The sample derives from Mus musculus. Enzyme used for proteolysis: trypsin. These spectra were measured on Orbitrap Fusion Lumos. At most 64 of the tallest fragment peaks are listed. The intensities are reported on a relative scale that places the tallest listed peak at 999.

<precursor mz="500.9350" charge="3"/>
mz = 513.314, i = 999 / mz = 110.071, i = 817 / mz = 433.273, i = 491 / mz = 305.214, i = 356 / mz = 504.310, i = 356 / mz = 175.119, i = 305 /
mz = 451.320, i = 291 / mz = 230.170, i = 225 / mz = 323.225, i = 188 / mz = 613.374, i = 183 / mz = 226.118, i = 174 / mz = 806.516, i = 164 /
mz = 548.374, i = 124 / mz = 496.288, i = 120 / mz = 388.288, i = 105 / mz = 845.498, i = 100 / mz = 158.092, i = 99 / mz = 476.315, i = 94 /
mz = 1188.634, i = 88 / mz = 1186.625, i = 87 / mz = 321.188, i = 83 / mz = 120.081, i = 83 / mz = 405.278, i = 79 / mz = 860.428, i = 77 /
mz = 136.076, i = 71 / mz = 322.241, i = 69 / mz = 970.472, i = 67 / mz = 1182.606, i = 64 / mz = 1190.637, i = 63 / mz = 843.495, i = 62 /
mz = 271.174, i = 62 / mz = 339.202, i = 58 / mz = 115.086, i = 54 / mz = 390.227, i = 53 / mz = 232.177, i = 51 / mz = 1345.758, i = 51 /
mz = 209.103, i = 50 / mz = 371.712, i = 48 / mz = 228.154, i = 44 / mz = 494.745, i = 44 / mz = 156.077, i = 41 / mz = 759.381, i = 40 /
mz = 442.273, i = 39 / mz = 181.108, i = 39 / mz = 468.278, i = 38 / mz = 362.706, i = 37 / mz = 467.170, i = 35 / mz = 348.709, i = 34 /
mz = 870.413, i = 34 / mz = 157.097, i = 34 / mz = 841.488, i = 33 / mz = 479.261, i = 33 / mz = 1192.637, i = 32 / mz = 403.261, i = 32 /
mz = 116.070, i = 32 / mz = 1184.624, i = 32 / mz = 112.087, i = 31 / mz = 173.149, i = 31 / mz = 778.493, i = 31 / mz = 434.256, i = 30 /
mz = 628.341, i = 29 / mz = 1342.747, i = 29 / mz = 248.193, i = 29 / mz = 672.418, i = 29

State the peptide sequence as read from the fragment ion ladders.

At charge 3+, a precursor m/z of 500.9350 gives a neutral mass of 1499.783 Da.

Take water plus a proton (19.018) as the start and read the y series from the C-terminus:
y1 175.119: +156.101 = R
y? 513.314: +338.195 = an unread stretch
y? 628.341: +115.027 = D
y? 759.381: +131.040 = M
y? 860.428: +101.047 = T
The whole peptide (MH+) lies 640.36 above the last y ion, matching an unread stretch

The b series goes from the N-terminus, and its starting value is a proton (1.007):
b1 433.273: +432.266 = Q with the terminal +304.21
b2 504.310: +71.037 = A

Joining the ladders at b 504.310 and y 860.428: 137.06 = H

The steps fix [TMTpro]-QAHTMD<gap 338.195>R, where a mass stands for residues that they leave open.

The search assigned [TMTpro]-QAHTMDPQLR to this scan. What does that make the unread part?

PQL weighs 338.195, for the gap of 338.195.
Peptide mass: 1499.784 Da (calculated).

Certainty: 99%
Peak annotations:
* 110.071 = imm H
* 112.087 = imm R-NH3
* 158.092 = y1-NH3
* 175.119 = y1
* 181.108 = int(AH-CO)
* 209.103 = int(AH)
* 226.118 = int(PQ)
* 271.174 = y2-NH3
* 305.214 = tag ion
* 321.188 = b3++
* 339.202 = int(PQL)
* 362.706 = b4-H2O++
* 371.712 = b4++
* 405.278 = a1
* 433.273 = b1
* 476.315 = a2
* 494.745 = b6++
* 496.288 = y4-NH3
* 504.310 = b2
* 513.314 = y4
* 613.374 = a3
* 628.341 = y5
* 759.381 = y6
* 860.428 = y7
* 970.472 = b6-H2O